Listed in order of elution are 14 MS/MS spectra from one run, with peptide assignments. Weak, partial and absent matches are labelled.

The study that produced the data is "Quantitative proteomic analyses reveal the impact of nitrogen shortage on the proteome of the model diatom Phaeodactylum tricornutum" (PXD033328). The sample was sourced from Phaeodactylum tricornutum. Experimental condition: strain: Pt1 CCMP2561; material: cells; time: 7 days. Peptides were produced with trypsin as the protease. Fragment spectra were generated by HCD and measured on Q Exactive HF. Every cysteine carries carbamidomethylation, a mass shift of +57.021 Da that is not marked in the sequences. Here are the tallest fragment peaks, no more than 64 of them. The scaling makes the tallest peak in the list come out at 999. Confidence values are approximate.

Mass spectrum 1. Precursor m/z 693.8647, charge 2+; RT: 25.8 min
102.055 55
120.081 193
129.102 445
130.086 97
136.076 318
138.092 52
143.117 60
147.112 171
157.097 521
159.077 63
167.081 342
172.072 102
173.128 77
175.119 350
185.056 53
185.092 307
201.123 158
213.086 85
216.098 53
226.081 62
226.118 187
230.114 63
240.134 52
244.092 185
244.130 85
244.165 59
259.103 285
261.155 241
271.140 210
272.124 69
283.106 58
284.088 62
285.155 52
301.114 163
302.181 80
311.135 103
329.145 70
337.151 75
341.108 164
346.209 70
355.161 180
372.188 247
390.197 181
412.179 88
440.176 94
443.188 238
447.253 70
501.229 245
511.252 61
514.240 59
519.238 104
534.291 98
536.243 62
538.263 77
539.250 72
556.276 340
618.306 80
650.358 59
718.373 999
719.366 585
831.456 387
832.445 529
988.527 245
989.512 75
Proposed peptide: [+42.0106]-AASGNIIPSSTGAAK
Assignment confidence: probable
Mods: acetylation on the N-terminus; Taxon: Phaeodactylum tricornutum; Observed mass: 1385.715 Da
Fragment assignments: 147.112 -> y1 +K, 346.209 -> y4 +GAA, 447.253 -> y5 +T, 534.291 -> y6 +S, 718.373 -> y8 +PS, 831.456 -> y9 +I, 185.092 -> b2 +[+42.0106]-AA, 272.124 -> b3 +S, 329.145 -> b4 +G, 443.188 -> b5 +N, 556.276 -> b6 +I, 129.102 -> y1-H2O, 130.086 -> y1-NH3, 201.123 -> y2-NH3, 167.081 -> b2-H2O, 311.135 -> b4-H2O, 538.263 -> b6-H2O, 539.250 -> b6-NH3, 157.097 -> a2, 244.130 -> a3, 216.098 -> int. ASG, 230.114 -> int. TGA, 259.103 -> int. SGN, 285.155 -> int. GNI, 372.188 -> int. SGNI, 501.229 -> int. PSSTGA

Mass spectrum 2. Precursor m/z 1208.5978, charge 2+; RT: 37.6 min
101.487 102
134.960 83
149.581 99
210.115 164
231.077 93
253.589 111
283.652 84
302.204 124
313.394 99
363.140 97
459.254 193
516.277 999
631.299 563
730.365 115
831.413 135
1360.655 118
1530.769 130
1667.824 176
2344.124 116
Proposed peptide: EGLM[+15.9949]TTVHAVTATQQTVDGPSQK selected as M+1
Assignment confidence: probable
Mods: oxidation on M4; Observed mass: 2415.181 Da (M+1 peak)
Fragment assignments: 459.254 -> y4, 516.277 -> y5 +G, 631.299 -> y6 +D, 730.365 -> y7 +V, 831.413 -> y8 +T, 1360.655 -> y13, 1530.769 -> y15 +AV, 1667.824 -> y16 +H

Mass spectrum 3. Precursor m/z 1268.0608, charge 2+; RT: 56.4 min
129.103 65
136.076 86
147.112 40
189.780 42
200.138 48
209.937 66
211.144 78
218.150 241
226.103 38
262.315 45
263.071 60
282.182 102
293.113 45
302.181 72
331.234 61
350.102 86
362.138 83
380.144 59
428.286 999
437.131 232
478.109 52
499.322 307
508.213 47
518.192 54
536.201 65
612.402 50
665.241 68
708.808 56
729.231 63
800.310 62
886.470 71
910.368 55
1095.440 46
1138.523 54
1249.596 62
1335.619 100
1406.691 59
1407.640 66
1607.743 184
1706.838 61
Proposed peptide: YESSM[+15.9949]DVVSNASCTTNCLAPLAK selected as M+1
Assignment confidence: confident
Mods: oxidation on M5; Observed mass: 2534.107 Da (M+1 peak)
Fragment assignments: 147.112 -> y1 +K, 218.150 -> y2 +A, 331.234 -> y3 +L, 428.286 -> y4 +P, 499.322 -> y5 +A, 612.402 -> y6 +L, 886.470 -> y8 +NC, 1335.619 -> y12, 1406.691 -> y13 +A, 1607.743 -> y15 +SN, 1706.838 -> y16 +V, 293.113 -> b2 +YE, 380.144 -> b3 +S, 729.231 -> b6 +SM[+15.9949]D, 129.103 -> y1-H2O, 200.138 -> y2-H2O, 362.138 -> b3-H2O, 665.241 -> b6-CH4SO, 211.144 -> int. PL, 282.182 -> int. LAP, 350.102 -> int. SM[+15.9949]D, 437.131 -> int. SSM[+15.9949]D, 136.076 -> immonium Y

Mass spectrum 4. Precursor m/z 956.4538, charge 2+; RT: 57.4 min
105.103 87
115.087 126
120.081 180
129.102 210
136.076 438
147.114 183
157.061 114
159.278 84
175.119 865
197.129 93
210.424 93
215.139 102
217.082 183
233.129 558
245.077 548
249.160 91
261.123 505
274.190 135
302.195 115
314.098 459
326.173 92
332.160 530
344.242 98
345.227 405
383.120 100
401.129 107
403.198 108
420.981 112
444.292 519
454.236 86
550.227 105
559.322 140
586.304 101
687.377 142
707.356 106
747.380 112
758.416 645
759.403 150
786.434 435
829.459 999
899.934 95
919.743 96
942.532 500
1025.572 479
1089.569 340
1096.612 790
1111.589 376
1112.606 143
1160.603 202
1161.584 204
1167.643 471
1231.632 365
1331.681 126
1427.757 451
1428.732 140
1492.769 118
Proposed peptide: DESSPYAAM[+15.9949]LAAQDVAVR selected as M+2
Assignment confidence: confident
Mods: oxidation on M9; Taxon: Phaeodactylum tricornutum; Observed mass: 1910.893 Da (M+2 peak)
Fragment assignments: 175.119 -> y1 +R, 274.190 -> y2 +V, 345.227 -> y3 +A, 444.292 -> y4 +V, 559.322 -> y5 +D, 687.377 -> y6 +Q, 758.416 -> y7 +A, 829.459 -> y8 +A, 942.532 -> y9 +L, 1089.569 -> y10 +M[+15.9949], 1160.603 -> y11 +A, 1231.632 -> y12 +A, 245.077 -> b2 +DE, 1025.572 -> y10-CH4SO, 1096.612 -> y11-CH4SO, 1167.643 -> y12-CH4SO, 1427.757 -> y14-CH4SO, 314.098 -> b3-H2O, 401.129 -> b4-H2O, 217.082 -> a2, 233.129 -> int. PY-CO, 261.123 -> int. PY, 332.160 -> int. PYA, 403.198 -> int. PYAA, 136.076 -> immonium Y

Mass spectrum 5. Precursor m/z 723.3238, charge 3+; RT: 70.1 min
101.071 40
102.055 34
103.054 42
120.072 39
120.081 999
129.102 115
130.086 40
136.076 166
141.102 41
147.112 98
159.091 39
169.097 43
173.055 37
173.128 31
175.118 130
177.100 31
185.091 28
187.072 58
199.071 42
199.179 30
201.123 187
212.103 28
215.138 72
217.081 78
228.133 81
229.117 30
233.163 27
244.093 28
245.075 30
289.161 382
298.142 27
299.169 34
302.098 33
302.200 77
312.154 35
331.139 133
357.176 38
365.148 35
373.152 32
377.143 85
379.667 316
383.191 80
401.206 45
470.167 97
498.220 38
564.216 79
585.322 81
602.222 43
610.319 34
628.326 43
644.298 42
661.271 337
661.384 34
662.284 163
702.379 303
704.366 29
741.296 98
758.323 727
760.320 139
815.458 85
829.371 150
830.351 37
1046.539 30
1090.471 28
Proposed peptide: FGGDATLIGDEGGFAPPCDNR selected as M+2
Assignment confidence: probable
Mods: only the fixed ones; Taxon: Phaeodactylum tricornutum; Observed mass: 2166.950 Da (M+2 peak)
Fragment assignments: 175.118 -> y1 +R, 289.161 -> y2 +N, 564.216 -> y4 +CD, 661.271 -> y5 +P, 331.139 -> y5++, 758.323 -> y6 +P, 379.667 -> y6++, 1090.471 -> y10, 377.143 -> b4, 741.296 -> y6-NH3, 644.298 -> b7-H2O, 177.100 -> a2, 141.102 -> int. AP-CO, 169.097 -> int. AP, 173.055 -> int. GD, 187.072 -> int. DA, 215.138 -> int. TL, 217.081 -> int. DE-CO, 244.093 -> int. GDA, 245.075 -> int. DE, 302.098 -> int. GDE, 470.167 -> int. PPCD, 102.055 -> immonium E, 120.081 -> immonium F

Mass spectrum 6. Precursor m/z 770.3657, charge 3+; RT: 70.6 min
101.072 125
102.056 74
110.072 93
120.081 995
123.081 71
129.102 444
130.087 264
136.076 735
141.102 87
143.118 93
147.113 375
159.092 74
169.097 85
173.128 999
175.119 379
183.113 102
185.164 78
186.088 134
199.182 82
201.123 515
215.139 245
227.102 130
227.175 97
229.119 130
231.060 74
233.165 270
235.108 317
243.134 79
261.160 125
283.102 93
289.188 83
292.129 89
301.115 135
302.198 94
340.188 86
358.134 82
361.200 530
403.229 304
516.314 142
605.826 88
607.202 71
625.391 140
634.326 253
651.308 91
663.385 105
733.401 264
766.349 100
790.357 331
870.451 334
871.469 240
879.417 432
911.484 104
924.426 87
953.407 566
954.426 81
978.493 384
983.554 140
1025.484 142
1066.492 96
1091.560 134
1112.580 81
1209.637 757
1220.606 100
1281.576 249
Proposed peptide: SLDDFGDGGAYPEIHVAQYPR selected as M+2
Assignment confidence: probable
Mods: none; Taxon: Phaeodactylum tricornutum; Observed mass: 2308.075 Da (M+2 peak)
Fragment assignments: 175.119 -> y1 +R, 634.326 -> y5, 733.401 -> y6 +V, 870.451 -> y7 +H, 983.554 -> y8 +I, 1112.580 -> y9 +E, 1209.637 -> y10 +P, 201.123 -> b2 +SL, 183.113 -> b2-H2O, 173.128 -> a2, 186.088 -> int. GGA, 292.129 -> int. GAY, 301.115 -> int. DGGA, 340.188 -> int. PEI, 101.072 -> immonium Q, 102.056 -> immonium E, 110.072 -> immonium H, 120.081 -> immonium F, 136.076 -> immonium Y

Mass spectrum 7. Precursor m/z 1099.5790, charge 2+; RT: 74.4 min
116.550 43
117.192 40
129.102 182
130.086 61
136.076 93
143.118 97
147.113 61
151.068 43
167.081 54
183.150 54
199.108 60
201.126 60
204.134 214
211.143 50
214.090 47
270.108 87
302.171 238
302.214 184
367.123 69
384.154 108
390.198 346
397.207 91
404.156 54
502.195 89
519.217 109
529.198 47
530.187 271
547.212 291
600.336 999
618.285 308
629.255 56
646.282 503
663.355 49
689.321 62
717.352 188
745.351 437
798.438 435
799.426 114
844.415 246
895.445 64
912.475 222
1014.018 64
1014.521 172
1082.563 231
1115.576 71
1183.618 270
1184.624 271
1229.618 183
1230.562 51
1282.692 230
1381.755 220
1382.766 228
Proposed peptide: AVPN[+0.9840]GNYVVVTGINPTPLGEGK selected as M+1
Assignment confidence: possible
Other candidates: AVPNGN[+0.9840]YVVVTGINPTPLGEGK selected as M+1 (unlikely)
Taxon: Phaeodactylum tricornutum; Observed mass: 2197.143 Da (M+1 peak)
Fragment assignments under the best match: 147.113 -> y1 +K, 204.134 -> y2 +G, 390.198 -> y4 +GE, 600.336 -> y6 +PL, 798.438 -> y8 +PT, 912.475 -> y9 +N, 1082.563 -> y11 +GI, 1183.618 -> y12 +T, 1282.692 -> y13 +V, 1381.755 -> y14 +V, 1014.018 -> y20++, 1014.521 -> b10, 1115.576 -> b11 +T, 129.102 -> y1-H2O, 130.086 -> y1-NH3, 895.445 -> y9-NH3, 143.118 -> a2, 183.150 -> int. PL-CO, 199.108 -> int. PT, 211.143 -> int. PL, 270.108 -> int. PN[+0.9840]G, 397.207 -> int. PLGE, 547.212 -> int. PN[+0.9840]GNY, 646.282 -> int. PN[+0.9840]GNYV, 136.076 -> immonium Y, 1184.624 -> y12 isotope, 1382.766 -> y14 isotope

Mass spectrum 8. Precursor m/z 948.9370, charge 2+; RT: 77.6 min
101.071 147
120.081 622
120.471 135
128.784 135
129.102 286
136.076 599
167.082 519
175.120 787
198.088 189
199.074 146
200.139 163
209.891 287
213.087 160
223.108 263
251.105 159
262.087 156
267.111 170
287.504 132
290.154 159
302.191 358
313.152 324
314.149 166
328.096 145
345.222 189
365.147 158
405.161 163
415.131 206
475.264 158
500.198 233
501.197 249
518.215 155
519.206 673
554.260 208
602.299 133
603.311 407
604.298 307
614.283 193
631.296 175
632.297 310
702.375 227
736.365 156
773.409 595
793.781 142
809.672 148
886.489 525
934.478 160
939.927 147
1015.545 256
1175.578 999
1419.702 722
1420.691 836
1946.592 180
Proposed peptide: QSM[+15.9949]NPFCEIAVEEAVR selected as M+1
Assignment confidence: confident
Mods: oxidation on M3; Taxon: Phaeodactylum tricornutum; Observed mass: 1895.859 Da (M+1 peak)
Fragment assignments: 175.120 -> y1 +R, 345.222 -> y3 +AV, 603.311 -> y5 +EE, 702.375 -> y6 +V, 773.409 -> y7 +A, 886.489 -> y8 +I, 1015.545 -> y9 +E, 1175.578 -> y10 +C, 1419.702 -> y12 +PF, 198.088 -> b2-H2O, 199.074 -> b2-NH3, 101.071 -> a1, 939.927 -> precursor-NH3++, 405.161 -> int. PFC, 519.206 -> int. NPFC, 120.081 -> immonium F

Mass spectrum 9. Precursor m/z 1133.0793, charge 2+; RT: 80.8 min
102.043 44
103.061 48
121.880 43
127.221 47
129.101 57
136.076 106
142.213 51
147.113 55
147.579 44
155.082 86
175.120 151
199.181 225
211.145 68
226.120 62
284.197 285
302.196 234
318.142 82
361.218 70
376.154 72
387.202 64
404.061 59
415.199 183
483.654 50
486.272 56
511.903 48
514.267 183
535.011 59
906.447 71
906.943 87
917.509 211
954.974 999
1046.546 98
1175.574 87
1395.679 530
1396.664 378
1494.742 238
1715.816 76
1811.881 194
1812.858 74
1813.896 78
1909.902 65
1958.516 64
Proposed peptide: LIGAPPGYVGYEEGGVLTESVR selected as M+2
Assignment confidence: probable
Mods: none; Taxon: Phaeodactylum tricornutum; Observed mass: 2264.144 Da (M+2 peak)
Fragment assignments: 175.120 -> y1 +R, 361.218 -> y3 +SV, 917.509 -> y9, 1046.546 -> y10 +E, 1395.679 -> y13 +GYE, 1494.742 -> y14 +V, 1811.881 -> y17 +PGY, 906.447 -> y17++, 954.974 -> y18++ +P, 284.197 -> b3 +LIG, 199.181 -> a2, 155.082 -> int. PG, 226.120 -> int. GAP, 415.199 -> int. PPGY, 514.267 -> int. PPGYV, 136.076 -> immonium Y, 906.943 -> y17++ isotope

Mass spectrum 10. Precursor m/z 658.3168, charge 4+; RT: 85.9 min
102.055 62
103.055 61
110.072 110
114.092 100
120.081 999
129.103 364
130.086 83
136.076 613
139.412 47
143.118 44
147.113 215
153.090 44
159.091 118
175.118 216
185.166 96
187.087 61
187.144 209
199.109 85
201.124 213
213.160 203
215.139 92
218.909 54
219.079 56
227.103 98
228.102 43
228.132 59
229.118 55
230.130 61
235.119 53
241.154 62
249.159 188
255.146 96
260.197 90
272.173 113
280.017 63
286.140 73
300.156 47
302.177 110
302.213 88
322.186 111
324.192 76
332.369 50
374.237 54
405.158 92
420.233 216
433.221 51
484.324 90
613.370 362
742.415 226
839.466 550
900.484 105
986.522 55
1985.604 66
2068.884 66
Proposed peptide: AWM[+15.9949]AAQDQPHENFVFPEEVLPR selected as M+3
Assignment confidence: probable
Mods: oxidation on M3; Taxon: Phaeodactylum tricornutum; Observed mass: 2629.238 Da (M+3 peak)
Fragment assignments: 175.118 -> y1 +R, 272.173 -> y2 +P, 484.324 -> y4 +VL, 613.370 -> y5 +E, 742.415 -> y6 +E, 839.466 -> y7 +P, 420.233 -> y7++, 986.522 -> y8 +F, 405.158 -> b3 +AWM[+15.9949], 255.146 -> y2-NH3, 230.130 -> a2, 185.166 -> int. VL-CO, 199.109 -> int. PE-CO, 201.124 -> int. EV-CO, 213.160 -> int. VL, 219.079 -> int. M[+15.9949]A, 227.103 -> int. PE, 229.118 -> int. EV, 235.119 -> int. PH, 102.055 -> immonium E, 110.072 -> immonium H, 120.081 -> immonium F, 159.091 -> immonium W

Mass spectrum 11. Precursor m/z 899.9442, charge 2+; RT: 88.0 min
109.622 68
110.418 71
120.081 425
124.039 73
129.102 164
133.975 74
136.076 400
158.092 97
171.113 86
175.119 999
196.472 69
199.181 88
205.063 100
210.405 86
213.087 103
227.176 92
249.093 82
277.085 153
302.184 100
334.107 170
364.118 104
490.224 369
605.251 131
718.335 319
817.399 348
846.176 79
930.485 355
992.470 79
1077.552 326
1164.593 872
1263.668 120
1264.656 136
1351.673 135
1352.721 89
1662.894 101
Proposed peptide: LGM[+15.9949]ESVSFLVLDEADR selected as M+2
Assignment confidence: confident
Mods: oxidation on M3; Taxon: Phaeodactylum tricornutum; Observed mass: 1797.874 Da (M+2 peak)
Fragment assignments: 175.119 -> y1 +R, 490.224 -> y4 +EAD, 605.251 -> y5 +D, 718.335 -> y6 +L, 817.399 -> y7 +V, 930.485 -> y8 +L, 1077.552 -> y9 +F, 1164.593 -> y10 +S, 1263.668 -> y11 +V, 171.113 -> b2 +LG, 158.092 -> y1-NH3, 205.063 -> int. GM[+15.9949], 277.085 -> int. M[+15.9949]E, 334.107 -> int. GM[+15.9949]E, 364.118 -> int. M[+15.9949]ES, 120.081 -> immonium F

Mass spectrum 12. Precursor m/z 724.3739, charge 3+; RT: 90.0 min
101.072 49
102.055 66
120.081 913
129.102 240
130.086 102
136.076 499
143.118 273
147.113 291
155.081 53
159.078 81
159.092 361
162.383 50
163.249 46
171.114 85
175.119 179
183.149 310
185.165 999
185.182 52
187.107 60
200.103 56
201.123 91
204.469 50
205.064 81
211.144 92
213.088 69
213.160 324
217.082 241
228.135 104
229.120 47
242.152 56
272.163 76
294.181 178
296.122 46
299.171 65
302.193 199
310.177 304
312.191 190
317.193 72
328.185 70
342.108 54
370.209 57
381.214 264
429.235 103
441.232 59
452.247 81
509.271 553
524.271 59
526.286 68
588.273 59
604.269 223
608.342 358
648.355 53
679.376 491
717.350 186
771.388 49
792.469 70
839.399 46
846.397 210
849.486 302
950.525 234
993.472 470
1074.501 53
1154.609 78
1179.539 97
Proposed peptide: VIDTPITEM[+15.9949]GFTGLAVGAAYK selected as M+1
Assignment confidence: confident
Mods: oxidation on M9; Taxon: Phaeodactylum tricornutum; Observed mass: 2170.100 Da (M+1 peak)
Fragment assignments: 147.113 -> y1 +K, 310.177 -> y2 +Y, 381.214 -> y3 +A, 452.247 -> y4 +A, 509.271 -> y5 +G, 608.342 -> y6 +V, 679.376 -> y7 +A, 792.469 -> y8 +L, 849.486 -> y9 +G, 950.525 -> y10 +T, 1154.609 -> y12 +GF, 213.160 -> b2 +VI, 328.185 -> b3 +D, 429.235 -> b4 +T, 526.286 -> b5 +P, 129.102 -> y1-H2O, 130.086 -> y1-NH3, 185.165 -> a2, 143.118 -> int. GL-CO, 159.078 -> int. TG, 171.114 -> int. GL, 183.149 -> int. PI-CO, 200.103 -> int. GAA, 201.123 -> int. ID-CO, 205.064 -> int. M[+15.9949]G, 211.144 -> int. PI, 217.082 -> int. DT, 228.135 -> int. AVG, 229.120 -> int. ID, 242.152 -> int. GLA, 294.181 -> int. TPI-H2O, 299.171 -> int. AVGA, 312.191 -> int. TPI, 441.232 -> int. PITE, 588.273 -> int. PITEM[+15.9949], 102.055 -> immonium E, 120.081 -> immonium F, 136.076 -> immonium Y

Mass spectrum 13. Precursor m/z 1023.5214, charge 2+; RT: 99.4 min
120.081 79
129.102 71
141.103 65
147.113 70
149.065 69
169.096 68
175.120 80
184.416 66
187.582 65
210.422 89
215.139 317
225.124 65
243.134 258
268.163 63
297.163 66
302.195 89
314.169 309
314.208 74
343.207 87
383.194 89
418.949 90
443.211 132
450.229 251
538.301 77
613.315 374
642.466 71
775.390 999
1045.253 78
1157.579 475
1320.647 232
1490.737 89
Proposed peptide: [+42.0106]-SIAELGIYPAVDPLDSTSR
Assignment confidence: probable
Mods: acetylation on the N-terminus; Taxon: Phaeodactylum tricornutum; Observed mass: 2045.028 Da
Fragment assignments: 175.120 -> y1 +R, 450.229 -> y4 +STS, 775.390 -> y7 +PLD, 1157.579 -> y11, 1320.647 -> y12 +Y, 1490.737 -> y14 +GI, 243.134 -> b2 +[+42.0106]-SI, 314.169 -> b3 +A, 443.211 -> b4 +E, 613.315 -> b6 +LG, 225.124 -> b2-H2O, 215.139 -> a2, 141.103 -> int. PA-CO, 169.096 -> int. PA, 268.163 -> int. PAV, 383.194 -> int. PAVD

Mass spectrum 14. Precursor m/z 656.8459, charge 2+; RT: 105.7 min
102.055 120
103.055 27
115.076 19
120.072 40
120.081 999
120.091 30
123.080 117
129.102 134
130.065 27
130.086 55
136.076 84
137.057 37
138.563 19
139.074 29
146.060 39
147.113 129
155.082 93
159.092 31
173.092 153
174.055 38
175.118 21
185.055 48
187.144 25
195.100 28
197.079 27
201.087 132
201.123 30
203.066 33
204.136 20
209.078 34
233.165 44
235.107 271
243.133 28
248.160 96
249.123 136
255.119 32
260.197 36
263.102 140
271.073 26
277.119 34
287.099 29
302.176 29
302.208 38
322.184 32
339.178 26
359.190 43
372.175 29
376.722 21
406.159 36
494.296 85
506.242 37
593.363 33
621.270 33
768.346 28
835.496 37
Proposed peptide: AEFEEIVSFLK selected as M+1
Assignment confidence: confident
Mods: none; Taxon: Phaeodactylum tricornutum; Observed mass: 1311.677 Da (M+1 peak)
Fragment assignments: 147.113 -> y1 +K, 260.197 -> y2 +L, 494.296 -> y4 +SF, 593.363 -> y5 +V, 835.496 -> y7 +EI, 201.087 -> b2 +AE, 129.102 -> y1-H2O, 130.086 -> y1-NH3, 173.092 -> a2, 235.107 -> int. SF, 243.133 -> int. EI, 249.123 -> int. EF-CO, 277.119 -> int. EF, 372.175 -> int. EEI, 406.159 -> int. EFE, 102.055 -> immonium E, 120.081 -> immonium F